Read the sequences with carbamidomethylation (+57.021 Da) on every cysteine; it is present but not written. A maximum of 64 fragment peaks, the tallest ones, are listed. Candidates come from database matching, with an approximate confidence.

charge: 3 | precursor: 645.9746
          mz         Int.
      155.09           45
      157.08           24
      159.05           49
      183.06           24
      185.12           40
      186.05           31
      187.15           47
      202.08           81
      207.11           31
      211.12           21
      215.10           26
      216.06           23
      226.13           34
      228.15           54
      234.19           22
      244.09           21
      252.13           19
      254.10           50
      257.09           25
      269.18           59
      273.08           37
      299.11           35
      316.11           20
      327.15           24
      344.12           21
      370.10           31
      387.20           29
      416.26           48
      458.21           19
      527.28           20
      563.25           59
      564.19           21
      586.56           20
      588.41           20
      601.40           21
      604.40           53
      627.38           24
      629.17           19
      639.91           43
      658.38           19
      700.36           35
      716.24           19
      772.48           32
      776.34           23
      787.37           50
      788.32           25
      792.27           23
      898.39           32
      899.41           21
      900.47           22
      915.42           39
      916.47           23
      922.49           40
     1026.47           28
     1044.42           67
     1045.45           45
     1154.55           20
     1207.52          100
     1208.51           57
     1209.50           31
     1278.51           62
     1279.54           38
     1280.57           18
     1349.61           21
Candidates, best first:
* GTLNSNAAYEQSHFFNK[Label:13C(6)15N(2)]: 0.99
PTMs: a heavy SILAC label on K17; Elemental formula: C79[13C]6H122N22[15N]2O28; Calculated monoisotopic mass: 1934.9002 Da; Explained intensity: 49%; Cleavages seen: 13 of 16; Precursor neutral mass: 1934.902 Da; Order not shown by the fragments: G1-T2, L3-N4, S5-N6
Marked peaks:
155.09  y1
269.18  y2
416.26  y3
563.25  y4
700.36  y5
787.37  y6
915.42  y7
458.21  y7++
1044.42  y8
1207.52  y9
604.40  y9++
1278.51  y10
1349.61  y11
776.34  y13++
159.05  b2
658.38  b7
252.13  y2-NH3
1026.47  y8-H2O
254.10  b3-H2O
244.09  a3
564.19  y4 iso1
788.32  y6 iso1
916.47  y7 iso1
1045.45  y8 iso1
1208.51  y9 iso1
1279.54  y10 iso1

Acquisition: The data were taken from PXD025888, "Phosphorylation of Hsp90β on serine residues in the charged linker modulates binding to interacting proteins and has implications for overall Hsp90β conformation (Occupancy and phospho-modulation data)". The sample was taken from Homo sapiens. Instrument used: Orbitrap Fusion. Expect fragment mass errors of up to 0.5 m/z.